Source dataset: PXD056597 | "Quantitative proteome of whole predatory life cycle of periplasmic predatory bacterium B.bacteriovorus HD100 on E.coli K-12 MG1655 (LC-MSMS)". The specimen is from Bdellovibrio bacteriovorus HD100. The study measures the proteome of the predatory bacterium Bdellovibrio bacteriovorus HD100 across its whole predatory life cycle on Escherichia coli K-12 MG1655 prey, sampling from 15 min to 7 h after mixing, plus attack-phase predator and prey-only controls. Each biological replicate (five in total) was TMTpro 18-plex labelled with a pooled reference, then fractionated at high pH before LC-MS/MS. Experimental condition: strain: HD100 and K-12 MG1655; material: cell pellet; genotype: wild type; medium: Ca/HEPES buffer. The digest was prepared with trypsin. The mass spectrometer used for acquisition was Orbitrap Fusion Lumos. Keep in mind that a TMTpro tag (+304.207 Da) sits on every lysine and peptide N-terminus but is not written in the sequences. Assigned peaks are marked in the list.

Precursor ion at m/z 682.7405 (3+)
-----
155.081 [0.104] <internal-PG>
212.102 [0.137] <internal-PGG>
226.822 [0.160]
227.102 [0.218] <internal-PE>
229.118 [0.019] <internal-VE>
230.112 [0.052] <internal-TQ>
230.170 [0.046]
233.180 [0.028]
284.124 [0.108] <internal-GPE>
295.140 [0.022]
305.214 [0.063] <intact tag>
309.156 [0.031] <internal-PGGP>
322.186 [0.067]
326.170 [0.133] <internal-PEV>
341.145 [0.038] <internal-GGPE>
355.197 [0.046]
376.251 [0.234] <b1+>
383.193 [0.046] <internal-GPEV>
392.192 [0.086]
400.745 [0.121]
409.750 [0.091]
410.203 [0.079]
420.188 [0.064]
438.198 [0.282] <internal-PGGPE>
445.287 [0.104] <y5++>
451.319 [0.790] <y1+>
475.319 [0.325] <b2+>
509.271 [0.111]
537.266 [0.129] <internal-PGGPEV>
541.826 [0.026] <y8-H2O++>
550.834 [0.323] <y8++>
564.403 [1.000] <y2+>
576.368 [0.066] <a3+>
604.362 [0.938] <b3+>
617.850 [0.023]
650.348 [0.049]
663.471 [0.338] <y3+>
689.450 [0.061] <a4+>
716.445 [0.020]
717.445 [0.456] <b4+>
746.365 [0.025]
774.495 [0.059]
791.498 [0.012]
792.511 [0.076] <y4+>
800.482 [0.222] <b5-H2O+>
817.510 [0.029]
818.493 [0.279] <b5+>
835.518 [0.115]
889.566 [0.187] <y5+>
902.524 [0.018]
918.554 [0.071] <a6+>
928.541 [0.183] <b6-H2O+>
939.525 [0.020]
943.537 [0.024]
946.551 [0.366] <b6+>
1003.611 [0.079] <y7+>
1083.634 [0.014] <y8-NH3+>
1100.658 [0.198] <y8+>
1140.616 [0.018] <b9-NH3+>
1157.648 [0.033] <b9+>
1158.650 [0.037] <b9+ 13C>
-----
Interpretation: AVEITQPGGPEVLK
Match confidence: confident, 99%
Other possibilities: n/a
Chemical formula: C80[13C]14H158N18[15N]4O27
Error: -1.0 ppm
Matched intensity: 86%
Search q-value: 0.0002
Protein match: Quinone oxidoreductase (qor, Q6MQZ6)
Protein positions: 3-16
Organism: Bdellovibrio bacteriovorus
Measured neutral mass: 2045.200 Da
Residues the ladder does not order: none